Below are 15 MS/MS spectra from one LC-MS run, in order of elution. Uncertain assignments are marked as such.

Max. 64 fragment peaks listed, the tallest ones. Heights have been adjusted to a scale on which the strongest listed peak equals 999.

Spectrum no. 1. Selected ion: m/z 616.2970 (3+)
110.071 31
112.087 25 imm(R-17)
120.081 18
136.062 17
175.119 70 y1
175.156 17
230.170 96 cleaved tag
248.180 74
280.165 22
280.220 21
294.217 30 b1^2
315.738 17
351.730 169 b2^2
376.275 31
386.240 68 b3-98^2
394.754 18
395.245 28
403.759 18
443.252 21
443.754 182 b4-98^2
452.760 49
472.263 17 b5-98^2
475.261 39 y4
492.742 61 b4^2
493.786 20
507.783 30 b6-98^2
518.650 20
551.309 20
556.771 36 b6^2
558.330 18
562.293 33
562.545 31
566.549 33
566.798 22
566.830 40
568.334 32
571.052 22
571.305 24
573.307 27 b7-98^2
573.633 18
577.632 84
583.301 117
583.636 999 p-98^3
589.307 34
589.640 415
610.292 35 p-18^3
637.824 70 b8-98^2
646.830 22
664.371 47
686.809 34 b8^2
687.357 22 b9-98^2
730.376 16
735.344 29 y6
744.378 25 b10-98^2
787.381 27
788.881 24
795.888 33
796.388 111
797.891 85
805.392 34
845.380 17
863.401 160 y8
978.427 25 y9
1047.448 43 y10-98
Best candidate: (tmt)-K(tmt)DS(ph)N(deam)GAMEVNSR
Assignment confidence: strong, 90%
Formula: C66[13C]8H126N19[15N]2O29PS
Monoisotopic mass: 1845.8698 Da
Taxon: Danio rerio
Measured neutral mass: 1845.869 Da

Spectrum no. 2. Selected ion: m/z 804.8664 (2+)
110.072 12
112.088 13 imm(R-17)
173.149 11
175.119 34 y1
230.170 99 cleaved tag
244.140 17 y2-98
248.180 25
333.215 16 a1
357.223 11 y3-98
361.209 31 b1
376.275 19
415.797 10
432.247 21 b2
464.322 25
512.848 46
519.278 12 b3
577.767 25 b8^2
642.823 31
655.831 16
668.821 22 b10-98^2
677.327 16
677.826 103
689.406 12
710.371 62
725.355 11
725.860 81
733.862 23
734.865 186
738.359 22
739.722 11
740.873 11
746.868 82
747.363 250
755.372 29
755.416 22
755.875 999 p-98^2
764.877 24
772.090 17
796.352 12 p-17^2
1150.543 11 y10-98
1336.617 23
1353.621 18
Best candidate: (tmt)-MASSC(cam)MTRLS(ph)R
Assignment confidence: strong, 85%
Formula: C57[13C]4H111N19[15N]O22PS3
Monoisotopic mass: 1607.7186 Da
Taxon: Danio rerio
Measured neutral mass: 1607.718 Da

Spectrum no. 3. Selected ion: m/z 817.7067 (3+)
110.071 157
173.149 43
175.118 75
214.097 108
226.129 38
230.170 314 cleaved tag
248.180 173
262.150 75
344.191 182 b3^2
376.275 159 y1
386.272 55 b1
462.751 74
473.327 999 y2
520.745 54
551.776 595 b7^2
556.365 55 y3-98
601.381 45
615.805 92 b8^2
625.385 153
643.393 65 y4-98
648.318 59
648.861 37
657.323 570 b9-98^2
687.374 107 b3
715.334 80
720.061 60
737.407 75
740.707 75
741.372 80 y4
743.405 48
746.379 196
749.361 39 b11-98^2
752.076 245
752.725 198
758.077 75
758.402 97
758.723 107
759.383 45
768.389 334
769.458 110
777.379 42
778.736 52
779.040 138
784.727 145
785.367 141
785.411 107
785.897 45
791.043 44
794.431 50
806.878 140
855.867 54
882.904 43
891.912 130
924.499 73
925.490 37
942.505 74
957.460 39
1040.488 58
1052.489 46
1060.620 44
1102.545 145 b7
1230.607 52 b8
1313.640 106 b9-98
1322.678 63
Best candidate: (tmt)-RWDQTADQT(ph)PSNST(ph)PK(tmt) selected as M+1
Assignment confidence: moderate, 75%
Other possibilities: (tmt)-RWDQTADQT(ph)PSNS(ph)TPK(tmt) selected as M+1 (very weak, 10%)
The doubt is over which residue is modified.
Taxon: Danio rerio
Measured neutral mass: 2450.098 Da (M+1 peak)

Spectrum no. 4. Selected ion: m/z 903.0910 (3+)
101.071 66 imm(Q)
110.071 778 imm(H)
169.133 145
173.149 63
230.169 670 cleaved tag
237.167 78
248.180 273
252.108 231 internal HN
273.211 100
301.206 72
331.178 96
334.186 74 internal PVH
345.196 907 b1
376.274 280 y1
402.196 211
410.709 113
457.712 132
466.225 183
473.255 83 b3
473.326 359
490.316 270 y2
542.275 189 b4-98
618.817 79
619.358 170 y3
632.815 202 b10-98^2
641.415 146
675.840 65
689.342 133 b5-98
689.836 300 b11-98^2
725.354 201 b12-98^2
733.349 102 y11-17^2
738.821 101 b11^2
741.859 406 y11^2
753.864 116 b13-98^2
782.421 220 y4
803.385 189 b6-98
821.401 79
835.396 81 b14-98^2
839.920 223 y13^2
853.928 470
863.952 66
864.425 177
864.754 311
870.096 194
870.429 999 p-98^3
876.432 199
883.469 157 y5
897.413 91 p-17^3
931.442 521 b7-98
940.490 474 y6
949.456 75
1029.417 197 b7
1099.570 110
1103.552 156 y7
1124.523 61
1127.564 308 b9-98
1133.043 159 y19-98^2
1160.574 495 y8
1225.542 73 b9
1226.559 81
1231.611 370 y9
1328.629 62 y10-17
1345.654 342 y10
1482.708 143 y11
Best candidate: (tmt)-N(deam)GAS(ph)FNQPVHNAGYGTYENK(tmt)
Assignment confidence: strong, 90%
Formula: C110[13C]8H174N29[15N]2O40P
Monoisotopic mass: 2706.2481 Da
Taxon: Danio rerio
Measured neutral mass: 2706.251 Da

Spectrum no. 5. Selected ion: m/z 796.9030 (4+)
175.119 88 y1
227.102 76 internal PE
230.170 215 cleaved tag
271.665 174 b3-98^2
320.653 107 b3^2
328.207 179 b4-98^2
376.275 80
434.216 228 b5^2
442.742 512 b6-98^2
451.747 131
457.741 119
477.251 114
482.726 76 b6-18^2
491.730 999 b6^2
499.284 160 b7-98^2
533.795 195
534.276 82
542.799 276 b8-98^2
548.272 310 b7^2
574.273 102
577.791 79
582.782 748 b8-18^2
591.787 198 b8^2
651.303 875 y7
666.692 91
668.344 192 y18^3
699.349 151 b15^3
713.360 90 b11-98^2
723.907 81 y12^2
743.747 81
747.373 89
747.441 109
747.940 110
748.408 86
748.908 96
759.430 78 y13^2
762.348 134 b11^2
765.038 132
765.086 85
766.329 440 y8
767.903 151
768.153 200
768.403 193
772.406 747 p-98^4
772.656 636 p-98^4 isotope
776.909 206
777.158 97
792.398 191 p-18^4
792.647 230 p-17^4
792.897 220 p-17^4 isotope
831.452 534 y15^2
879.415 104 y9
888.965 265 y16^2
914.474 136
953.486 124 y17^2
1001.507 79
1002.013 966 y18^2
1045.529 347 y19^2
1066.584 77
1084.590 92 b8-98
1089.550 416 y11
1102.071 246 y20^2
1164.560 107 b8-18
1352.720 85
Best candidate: (tmt)-RS(ph)SLNDLSPEDGSAK(tmt)PLIN(deam)GASSSSR
Assignment confidence: strong, 90%
Formula: C123[13C]8H221N36[15N]2O51P
Monoisotopic mass: 3183.5815 Da
Taxon: Danio rerio
Measured neutral mass: 3183.583 Da

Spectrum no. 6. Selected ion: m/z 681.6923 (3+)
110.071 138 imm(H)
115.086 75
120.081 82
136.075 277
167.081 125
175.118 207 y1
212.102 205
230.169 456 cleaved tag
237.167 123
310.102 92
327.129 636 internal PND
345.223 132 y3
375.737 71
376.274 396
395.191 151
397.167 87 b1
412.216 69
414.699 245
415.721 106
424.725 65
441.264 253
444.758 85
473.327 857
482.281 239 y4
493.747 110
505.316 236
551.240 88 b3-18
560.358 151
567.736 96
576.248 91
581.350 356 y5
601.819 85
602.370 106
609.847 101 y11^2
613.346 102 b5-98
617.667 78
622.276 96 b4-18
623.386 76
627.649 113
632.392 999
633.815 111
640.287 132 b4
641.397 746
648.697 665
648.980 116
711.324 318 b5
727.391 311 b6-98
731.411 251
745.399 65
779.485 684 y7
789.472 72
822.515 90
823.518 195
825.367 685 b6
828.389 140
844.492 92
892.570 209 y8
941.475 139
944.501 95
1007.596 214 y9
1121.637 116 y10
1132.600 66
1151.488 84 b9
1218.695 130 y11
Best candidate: (tmt)-S(ph)ATAANPNDIVVVHGLR
Assignment confidence: very strong, 98%
Formula: C82[13C]4H145N25[15N]O29P
Monoisotopic mass: 2042.0513 Da
Taxon: Danio rerio
Measured neutral mass: 2042.055 Da

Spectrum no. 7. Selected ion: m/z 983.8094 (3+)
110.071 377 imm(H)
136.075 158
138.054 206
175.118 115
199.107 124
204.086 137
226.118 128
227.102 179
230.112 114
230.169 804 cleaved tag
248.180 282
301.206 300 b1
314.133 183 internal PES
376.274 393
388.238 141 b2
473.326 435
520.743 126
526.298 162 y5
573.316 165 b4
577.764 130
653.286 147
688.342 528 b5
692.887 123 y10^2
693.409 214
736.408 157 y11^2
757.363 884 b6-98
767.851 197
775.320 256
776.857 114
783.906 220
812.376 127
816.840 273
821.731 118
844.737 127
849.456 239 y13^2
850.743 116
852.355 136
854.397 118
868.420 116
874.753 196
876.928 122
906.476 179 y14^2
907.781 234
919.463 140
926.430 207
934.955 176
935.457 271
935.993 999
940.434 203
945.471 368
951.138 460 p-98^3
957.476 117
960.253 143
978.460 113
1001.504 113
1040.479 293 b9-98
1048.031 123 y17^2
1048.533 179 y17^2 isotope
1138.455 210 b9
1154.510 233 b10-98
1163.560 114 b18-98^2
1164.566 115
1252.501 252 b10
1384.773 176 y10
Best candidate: (tmt)-ASGQDS(ph)PADNPESPQK(tmt)EFHSAVL
Assignment confidence: strong, 90%
Formula: C118[13C]8H196N31[15N]2O46P
Monoisotopic mass: 2948.3959 Da
Taxon: Danio rerio
Measured neutral mass: 2948.406 Da

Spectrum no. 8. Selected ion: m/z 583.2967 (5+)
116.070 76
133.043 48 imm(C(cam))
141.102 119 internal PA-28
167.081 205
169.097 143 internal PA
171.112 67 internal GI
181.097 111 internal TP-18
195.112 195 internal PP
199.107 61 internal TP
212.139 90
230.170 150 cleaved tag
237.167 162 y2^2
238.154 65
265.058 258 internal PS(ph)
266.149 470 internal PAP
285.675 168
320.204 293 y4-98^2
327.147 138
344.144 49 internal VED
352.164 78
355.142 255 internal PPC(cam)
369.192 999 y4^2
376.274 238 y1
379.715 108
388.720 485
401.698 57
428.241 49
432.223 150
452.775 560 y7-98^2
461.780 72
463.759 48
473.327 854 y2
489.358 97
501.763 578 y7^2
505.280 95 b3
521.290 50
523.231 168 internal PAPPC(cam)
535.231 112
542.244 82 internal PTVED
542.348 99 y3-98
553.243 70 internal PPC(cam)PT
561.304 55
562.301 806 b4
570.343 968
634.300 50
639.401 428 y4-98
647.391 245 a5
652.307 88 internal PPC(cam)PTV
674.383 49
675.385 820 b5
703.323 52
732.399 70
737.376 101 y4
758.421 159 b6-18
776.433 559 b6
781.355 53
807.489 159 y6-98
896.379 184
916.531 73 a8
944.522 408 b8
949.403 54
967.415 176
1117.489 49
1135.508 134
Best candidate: (tmt)-STSGITPAPPC(cam)PTVEDAPPAPS(ph)PK(tmt)
Assignment confidence: strong, 90%
Formula: C119[13C]8H205N28[15N]2O43PS
Monoisotopic mass: 2911.4444 Da
Taxon: Danio rerio
Measured neutral mass: 2911.447 Da

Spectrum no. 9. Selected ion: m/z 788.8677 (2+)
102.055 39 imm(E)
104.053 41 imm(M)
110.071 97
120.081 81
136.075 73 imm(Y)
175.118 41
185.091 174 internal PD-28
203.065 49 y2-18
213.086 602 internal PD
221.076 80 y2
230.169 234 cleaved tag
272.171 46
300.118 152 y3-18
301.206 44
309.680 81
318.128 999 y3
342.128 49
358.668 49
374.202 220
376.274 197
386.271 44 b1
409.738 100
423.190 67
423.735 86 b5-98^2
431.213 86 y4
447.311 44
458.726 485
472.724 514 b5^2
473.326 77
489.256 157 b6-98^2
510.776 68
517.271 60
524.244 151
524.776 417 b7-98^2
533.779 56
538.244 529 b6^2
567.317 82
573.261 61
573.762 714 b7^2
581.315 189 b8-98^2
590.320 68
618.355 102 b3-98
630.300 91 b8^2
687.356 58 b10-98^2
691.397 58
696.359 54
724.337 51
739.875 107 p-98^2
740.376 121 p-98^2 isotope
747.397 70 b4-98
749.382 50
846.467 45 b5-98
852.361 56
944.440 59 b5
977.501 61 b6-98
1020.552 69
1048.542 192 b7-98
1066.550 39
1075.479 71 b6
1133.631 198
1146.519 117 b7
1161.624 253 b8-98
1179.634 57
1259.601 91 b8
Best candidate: (tmt)-RYS(ph)EVMALPDS
Assignment confidence: very strong, 99%
Formula: C62[13C]4H107N15[15N]O24PS
Monoisotopic mass: 1575.7207 Da
Taxon: Danio rerio
Measured neutral mass: 1575.721 Da

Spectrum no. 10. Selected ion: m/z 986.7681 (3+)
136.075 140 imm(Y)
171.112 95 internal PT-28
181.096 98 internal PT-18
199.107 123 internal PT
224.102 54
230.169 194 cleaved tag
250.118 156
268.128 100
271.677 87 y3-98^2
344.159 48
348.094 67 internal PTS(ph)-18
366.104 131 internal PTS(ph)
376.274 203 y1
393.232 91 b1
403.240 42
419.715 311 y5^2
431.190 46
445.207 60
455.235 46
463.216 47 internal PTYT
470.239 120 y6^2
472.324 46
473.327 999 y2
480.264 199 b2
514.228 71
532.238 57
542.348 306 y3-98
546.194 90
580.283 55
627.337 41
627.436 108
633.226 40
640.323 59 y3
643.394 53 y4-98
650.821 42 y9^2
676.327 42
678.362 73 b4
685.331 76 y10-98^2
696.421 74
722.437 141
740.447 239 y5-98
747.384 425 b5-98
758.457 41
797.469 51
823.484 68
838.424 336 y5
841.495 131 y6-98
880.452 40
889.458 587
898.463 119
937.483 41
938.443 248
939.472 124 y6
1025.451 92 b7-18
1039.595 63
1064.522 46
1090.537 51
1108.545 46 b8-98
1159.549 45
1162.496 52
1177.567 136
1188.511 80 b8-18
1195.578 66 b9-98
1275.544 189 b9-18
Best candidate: (tmt)-YSPTS(ph)PTYSPTS(ph)PTYTPTS(ph)PK(tmt)
Assignment confidence: strong, 85%
Other possibilities: (tmt)-YSPTS(ph)PTYS(ph)PTSPTYTPTS(ph)PK(tmt) (very weak, 5%)
The doubt is over which residue is modified.
Formula: C118[13C]8H193N24[15N]2O49P3
Monoisotopic mass: 2957.2832 Da
Taxon: Danio rerio
Measured neutral mass: 2957.282 Da

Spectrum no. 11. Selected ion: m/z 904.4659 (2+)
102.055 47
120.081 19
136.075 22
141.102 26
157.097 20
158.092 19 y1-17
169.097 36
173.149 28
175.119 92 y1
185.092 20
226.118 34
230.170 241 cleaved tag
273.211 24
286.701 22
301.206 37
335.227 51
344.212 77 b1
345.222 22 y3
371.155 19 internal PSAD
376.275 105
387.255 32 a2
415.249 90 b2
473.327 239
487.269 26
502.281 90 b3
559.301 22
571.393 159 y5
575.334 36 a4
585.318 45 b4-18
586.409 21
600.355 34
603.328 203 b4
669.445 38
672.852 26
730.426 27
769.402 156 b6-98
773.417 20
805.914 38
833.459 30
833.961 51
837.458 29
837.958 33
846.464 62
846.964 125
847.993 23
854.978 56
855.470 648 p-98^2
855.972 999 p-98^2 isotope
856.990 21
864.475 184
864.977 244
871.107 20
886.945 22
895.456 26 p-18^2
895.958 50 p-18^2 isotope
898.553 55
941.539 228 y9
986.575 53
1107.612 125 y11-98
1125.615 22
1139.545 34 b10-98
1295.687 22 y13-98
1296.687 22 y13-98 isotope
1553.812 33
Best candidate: (tmt)-NASTPS(ph)PSADLLGLR
Assignment confidence: very strong, 98%
Formula: C71[13C]4H128N20[15N]O28P
Monoisotopic mass: 1806.9080 Da
Taxon: Danio rerio
Measured neutral mass: 1806.917 Da

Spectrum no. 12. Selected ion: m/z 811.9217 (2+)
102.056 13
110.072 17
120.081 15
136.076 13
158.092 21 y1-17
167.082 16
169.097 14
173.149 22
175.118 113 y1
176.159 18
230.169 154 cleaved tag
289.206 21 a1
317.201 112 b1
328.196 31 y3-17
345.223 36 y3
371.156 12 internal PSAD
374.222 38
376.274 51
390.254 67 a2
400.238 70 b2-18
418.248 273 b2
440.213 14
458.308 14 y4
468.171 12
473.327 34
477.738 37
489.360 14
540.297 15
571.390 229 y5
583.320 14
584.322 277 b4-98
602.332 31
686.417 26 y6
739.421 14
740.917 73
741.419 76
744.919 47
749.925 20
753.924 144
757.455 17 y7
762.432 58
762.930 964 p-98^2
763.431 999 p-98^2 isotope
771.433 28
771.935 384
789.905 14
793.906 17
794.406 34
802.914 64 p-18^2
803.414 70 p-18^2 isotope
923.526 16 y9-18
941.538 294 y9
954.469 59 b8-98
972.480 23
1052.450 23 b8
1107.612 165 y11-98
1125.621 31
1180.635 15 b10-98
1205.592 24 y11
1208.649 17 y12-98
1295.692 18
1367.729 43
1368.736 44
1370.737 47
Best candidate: (tmt)-STPS(ph)PSADLLGLR
Assignment confidence: strong, 95%
Formula: C64[13C]4H117N17[15N]O25P
Monoisotopic mass: 1621.8279 Da
Taxon: Danio rerio
Measured neutral mass: 1621.829 Da

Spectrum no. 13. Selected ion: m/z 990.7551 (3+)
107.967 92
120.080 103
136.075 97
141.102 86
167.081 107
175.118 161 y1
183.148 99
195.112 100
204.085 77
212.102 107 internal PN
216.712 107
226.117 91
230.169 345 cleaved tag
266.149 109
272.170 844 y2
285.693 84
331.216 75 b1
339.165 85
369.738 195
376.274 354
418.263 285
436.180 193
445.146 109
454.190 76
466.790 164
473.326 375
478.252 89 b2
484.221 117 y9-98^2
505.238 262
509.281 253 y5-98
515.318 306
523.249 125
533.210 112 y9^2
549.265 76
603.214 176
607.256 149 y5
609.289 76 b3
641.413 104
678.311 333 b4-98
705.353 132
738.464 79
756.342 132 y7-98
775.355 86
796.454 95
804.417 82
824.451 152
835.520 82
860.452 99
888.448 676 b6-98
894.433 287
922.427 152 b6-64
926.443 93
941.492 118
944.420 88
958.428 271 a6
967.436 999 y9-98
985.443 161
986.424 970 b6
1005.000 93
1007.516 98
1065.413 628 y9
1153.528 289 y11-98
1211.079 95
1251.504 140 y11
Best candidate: (tmt)-TM(ox)MS(ph)PLPS(ph)PTGTISVPNSC(cam)PAS(ph)PR
Assignment confidence: moderate, 70%
Other possibilities: (tmt)-TMM(ox)S(ph)PLPS(ph)PTGTISVPNSC(cam)PAS(ph)PR (very weak, 10%); (tmt)-TM(ox)MS(ph)PLPSPT(ph)GTISVPNSC(cam)PAS(ph)PR (very weak, 10%); (tmt)-TM(ox)MS(ph)PLPSPTGT(ph)ISVPNSC(cam)PAS(ph)PR (very weak, 5%)
The doubt is over which residue is modified.
Taxon: Danio rerio
Measured neutral mass: 2969.243 Da

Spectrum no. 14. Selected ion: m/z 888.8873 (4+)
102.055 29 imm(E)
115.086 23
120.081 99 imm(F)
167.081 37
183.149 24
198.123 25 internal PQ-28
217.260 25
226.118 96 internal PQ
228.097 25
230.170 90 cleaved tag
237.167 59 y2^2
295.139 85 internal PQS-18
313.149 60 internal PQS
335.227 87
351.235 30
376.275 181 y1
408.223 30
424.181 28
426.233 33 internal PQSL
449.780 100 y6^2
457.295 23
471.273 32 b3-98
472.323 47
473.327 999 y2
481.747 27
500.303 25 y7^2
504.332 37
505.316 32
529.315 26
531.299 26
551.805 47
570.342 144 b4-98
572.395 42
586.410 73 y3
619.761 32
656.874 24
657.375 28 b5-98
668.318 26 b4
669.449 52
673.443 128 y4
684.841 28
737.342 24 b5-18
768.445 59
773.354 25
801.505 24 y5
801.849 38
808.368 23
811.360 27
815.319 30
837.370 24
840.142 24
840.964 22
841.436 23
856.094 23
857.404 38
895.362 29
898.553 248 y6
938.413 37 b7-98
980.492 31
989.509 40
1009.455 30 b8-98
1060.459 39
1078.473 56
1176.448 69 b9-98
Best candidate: (tmt)-TAS(ph)VSS(ph)NAS(ph)PSEGTAAMGNFGC(cam)TPQSLPK(tmt)
Assignment confidence: weak, 55%
Other possibilities: (tmt)-T(ph)ASVSS(ph)NAS(ph)PSEGTAAMGNFGC(cam)TPQSLPK(tmt) (very weak, 15%); (tmt)-TAS(ph)VS(ph)SNAS(ph)PSEGTAAMGNFGC(cam)TPQSLPK(tmt) (very weak, 5%)
The doubt is over which residue is modified.
Measured neutral mass: 3551.520 Da

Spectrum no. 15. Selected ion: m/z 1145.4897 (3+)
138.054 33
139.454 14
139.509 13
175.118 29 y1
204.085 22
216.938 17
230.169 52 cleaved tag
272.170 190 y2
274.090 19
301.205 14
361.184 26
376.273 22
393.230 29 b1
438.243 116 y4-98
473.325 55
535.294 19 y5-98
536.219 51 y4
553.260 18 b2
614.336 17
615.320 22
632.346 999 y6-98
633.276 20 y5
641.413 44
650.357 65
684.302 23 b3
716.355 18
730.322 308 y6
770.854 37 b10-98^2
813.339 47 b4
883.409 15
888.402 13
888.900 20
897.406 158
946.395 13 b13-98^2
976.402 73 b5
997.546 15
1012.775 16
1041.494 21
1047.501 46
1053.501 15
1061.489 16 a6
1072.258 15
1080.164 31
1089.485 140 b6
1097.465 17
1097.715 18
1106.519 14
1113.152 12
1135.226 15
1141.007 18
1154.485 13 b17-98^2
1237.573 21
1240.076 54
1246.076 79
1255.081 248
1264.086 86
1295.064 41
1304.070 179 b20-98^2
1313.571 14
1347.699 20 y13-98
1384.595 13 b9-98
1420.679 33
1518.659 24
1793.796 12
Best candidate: (tmt)-YC(cam)MEYIPES(ph)RPSS(ph)PTAFALDPPPS(ph)PR
Assignment confidence: moderate, 80%
Other possibilities: (tmt)-YC(cam)MEYIPES(ph)RPS(ph)SPTAFALDPPPS(ph)PR (very weak, 10%)
The doubt is over which residue is modified.
Taxon: Danio rerio
Measured neutral mass: 3433.447 Da

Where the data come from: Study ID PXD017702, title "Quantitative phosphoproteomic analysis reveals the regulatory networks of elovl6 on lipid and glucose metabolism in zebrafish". organism=Danio rerio. Recorded for this sample: material: liver; extract: IMAC phosphopeptide enrichment; tmt mix: wild type and elovl6 knockout livers. Protein digestion was performed with trypsin. Fragmentation was carried out by HCD, with Q Exactive Plus as the instrument.